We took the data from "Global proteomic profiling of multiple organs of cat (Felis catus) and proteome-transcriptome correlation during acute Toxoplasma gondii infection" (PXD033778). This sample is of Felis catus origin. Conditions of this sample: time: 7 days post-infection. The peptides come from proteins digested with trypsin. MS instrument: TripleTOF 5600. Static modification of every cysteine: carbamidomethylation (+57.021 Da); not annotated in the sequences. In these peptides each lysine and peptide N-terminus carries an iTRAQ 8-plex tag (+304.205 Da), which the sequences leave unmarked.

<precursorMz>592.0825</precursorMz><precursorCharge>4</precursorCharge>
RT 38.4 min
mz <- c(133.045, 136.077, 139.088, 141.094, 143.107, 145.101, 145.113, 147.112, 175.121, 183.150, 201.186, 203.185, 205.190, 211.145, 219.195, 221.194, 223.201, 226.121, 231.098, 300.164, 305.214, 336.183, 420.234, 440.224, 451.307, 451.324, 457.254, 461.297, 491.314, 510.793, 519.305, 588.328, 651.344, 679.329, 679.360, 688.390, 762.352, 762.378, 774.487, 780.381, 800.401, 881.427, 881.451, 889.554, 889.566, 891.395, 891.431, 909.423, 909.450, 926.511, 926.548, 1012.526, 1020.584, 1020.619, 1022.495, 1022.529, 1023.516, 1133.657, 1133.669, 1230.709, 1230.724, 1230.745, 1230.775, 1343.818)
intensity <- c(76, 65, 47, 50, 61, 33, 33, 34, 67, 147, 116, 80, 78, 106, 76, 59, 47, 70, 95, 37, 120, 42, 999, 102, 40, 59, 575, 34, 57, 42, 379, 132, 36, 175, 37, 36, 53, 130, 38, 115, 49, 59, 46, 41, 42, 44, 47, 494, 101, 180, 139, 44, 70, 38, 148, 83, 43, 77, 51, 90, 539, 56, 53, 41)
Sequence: DVCTELLPLMKPQGR
Probability correct: 0.99
Lower-ranked matches: nothing close
Chemical formula: C89[13C]14H177N27[15N]2O29S2
Bond coverage: 12 of 14
Precursor neutral mass: 2364.301 Da
Stretches of unproven order: P12-G14
Assigned peaks:
y1	175.12
int TE	231.10
intact tag	305.21
b1	420.23
y4-NH3	440.22
y4	457.25
a2	491.31
y6 2+	510.79
b2	519.31
a3	651.34
b3	679.33
b4-H2O	762.38
b4	780.38
a5	881.43
y5	889.55
b5-H2O	891.43
b5	909.42
y6	1020.58
b6	1022.53
y7	1133.67
y8	1230.72
y9	1343.82